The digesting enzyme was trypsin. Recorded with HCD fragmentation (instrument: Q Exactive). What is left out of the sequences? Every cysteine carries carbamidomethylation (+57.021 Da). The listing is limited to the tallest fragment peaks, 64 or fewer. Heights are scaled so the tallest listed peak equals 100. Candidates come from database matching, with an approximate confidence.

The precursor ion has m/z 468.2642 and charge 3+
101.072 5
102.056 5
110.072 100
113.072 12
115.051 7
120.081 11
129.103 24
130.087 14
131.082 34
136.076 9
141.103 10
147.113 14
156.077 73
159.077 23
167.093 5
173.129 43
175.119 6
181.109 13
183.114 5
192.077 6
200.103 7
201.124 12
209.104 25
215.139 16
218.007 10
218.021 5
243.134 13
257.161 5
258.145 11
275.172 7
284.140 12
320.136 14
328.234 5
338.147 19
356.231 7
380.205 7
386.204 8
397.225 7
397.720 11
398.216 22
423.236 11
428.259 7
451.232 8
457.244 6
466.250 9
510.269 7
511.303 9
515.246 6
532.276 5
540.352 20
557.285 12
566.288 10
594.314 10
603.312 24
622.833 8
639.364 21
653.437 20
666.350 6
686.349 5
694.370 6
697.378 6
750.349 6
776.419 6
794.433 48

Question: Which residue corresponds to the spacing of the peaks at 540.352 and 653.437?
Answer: Between the peaks lies a gap of 113.085, matching leucine or isoleucine (L/I), for which the residue mass is 113.084.

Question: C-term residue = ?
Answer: K (lysine).

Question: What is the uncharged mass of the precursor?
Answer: The calculation (m/z − 1.00728) × 3 returns 1401.771 Da.

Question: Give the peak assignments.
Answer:
m/z 147.113: y1
m/z 275.172: y2
m/z 532.276: y4
m/z 603.312: y5
m/z 750.349: y6
m/z 356.231: b2
m/z 540.352: b4
m/z 653.437: b5
m/z 129.103: y1-H2O
m/z 130.087: y1-NH3
m/z 257.161: y2-H2O
m/z 258.145: y2-NH3
m/z 386.204: y3-H2O
m/z 515.246: y4-NH3
m/z 686.349: y6-CH4SO
m/z 328.234: a2
m/z 101.072: immonium Q
m/z 102.056: immonium E

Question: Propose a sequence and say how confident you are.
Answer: K[+114.0429]LLALM[+15.9949]AQEQK, probability 99%